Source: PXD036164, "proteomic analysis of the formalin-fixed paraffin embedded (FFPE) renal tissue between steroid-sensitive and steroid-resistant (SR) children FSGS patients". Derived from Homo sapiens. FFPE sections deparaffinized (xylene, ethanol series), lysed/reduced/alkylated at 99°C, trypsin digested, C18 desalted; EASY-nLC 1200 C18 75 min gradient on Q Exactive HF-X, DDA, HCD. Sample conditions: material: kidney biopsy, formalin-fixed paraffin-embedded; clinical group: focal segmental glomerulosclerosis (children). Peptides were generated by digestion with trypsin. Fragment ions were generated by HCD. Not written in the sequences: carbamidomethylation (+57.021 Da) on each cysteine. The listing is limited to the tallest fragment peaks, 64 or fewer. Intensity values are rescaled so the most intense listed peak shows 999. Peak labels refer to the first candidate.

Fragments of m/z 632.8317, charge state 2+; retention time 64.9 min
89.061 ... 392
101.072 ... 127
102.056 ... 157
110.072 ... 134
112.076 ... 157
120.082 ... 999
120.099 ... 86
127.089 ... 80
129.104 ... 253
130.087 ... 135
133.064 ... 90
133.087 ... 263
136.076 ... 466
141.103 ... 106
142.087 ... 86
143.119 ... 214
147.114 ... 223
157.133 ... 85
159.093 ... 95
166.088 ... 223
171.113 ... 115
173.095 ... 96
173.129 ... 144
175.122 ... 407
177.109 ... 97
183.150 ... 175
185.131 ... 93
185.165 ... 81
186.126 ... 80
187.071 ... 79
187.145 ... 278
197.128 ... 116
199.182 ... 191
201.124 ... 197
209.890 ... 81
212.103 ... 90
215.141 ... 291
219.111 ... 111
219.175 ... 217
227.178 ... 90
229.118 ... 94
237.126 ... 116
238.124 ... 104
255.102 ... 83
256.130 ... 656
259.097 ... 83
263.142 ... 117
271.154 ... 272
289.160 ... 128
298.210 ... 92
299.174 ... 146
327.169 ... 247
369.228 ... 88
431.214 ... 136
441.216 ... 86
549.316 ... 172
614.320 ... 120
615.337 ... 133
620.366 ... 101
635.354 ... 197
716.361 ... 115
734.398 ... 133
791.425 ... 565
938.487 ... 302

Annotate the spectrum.
mz,ion
120.082,imm. F
142.087,b1
175.122,y1
256.130,b2
271.154,y2-H2O
289.160,y2
299.174,a3
327.169,b3
549.316,y4
734.398,y6
791.425,y7
938.487,y8

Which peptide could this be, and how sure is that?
{"[Formyl]-LNAFGNAFLNR": 0.90}

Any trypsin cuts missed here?
Zero missed sites.

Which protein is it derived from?
EH domain-containing protein 3 (EHD3, Q9NZN3), residues 125 to 135; the same sequence is also encoded elsewhere (other genes: 1).